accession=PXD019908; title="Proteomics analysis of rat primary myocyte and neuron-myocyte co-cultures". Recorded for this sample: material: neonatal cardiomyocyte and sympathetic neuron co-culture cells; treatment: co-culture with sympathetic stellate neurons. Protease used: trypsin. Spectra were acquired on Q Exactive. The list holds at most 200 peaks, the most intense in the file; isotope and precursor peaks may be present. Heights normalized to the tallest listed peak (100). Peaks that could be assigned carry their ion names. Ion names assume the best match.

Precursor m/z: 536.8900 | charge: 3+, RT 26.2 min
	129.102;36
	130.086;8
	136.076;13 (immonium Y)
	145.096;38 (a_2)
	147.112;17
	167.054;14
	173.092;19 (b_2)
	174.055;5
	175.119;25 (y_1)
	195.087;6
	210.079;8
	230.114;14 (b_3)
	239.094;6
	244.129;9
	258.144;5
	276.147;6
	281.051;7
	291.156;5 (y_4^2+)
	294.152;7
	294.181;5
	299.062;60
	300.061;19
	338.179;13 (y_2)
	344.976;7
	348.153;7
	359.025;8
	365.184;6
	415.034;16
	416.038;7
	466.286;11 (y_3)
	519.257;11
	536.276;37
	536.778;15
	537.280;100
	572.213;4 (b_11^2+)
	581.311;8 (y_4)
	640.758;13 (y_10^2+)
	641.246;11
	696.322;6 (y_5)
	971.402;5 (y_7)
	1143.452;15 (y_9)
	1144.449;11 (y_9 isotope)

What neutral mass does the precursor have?
It is 1607.648 Da, since (m/z − 1.00728) × 3 gives that value.

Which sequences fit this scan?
{"TAGVHGDC(+57.02)DDDKYR": "strong, 90%"}

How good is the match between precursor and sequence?
Calculated m/z 536.8951 implies an error of -9.5 ppm.

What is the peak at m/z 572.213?
The m/z 572.213 peak is b_11^2+, meaning the first 11 residues (TAGVHGDCDDD), charge 2+.

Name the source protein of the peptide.
Zinc finger protein-like 1 (Zfpl1, A6HZD4), residues 223 to 236.

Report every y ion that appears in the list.
y1, y2, y3, y4, y5, y7, y9 and y10.